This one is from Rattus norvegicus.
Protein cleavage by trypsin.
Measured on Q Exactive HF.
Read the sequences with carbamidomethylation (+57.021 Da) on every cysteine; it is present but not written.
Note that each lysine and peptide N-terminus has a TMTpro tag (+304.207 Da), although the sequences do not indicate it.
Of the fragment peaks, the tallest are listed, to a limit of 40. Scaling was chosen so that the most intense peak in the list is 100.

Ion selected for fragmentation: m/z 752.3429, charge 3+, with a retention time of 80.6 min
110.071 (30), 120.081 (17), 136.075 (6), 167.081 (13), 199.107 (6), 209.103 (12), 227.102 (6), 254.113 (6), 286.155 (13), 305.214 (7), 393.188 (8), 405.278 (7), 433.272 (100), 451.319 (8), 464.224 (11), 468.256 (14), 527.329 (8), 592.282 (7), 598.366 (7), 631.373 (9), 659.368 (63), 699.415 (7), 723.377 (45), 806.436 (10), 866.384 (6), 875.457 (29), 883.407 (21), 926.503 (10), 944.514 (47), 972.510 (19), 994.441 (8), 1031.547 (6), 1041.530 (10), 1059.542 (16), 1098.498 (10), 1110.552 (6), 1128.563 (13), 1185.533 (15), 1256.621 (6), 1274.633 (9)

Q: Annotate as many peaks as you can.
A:
  468.256 y4
  723.377 y7
  883.407 y8
  1098.498 y10
  1185.533 y11
  433.272 b1
  659.368 b3
  806.436 b4
  866.384 y8-NH3
  994.441 y9-NH3
  875.457 b5-H3PO4
  972.510 b6-H3PO4
  1059.542 b7-H3PO4
  1274.633 b9-H3PO4
  405.278 a1
  631.373 a3
  199.107 internal PE-CO
  209.103 internal AH
  227.102 internal PE
  393.188 internal PSAH
  464.224 internal PSAHA
  592.282 internal PSAHAQ
  110.071 imm H
  120.081 imm F
  305.214 tag ion

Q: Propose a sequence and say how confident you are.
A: QPEFS[Phospho]PSSQCPSAHAQL
Conf.: very high, 99%
Alternative assignments: none

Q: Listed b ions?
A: b1, b3 and b4.

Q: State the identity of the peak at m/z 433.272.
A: m/z 433.272 is identified as b1, representing the first residue (Q), charge 1+.

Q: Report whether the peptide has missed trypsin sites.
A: It has none.

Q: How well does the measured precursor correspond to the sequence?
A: The calculated m/z comes out at 752.3423, for an error of +0.8 ppm.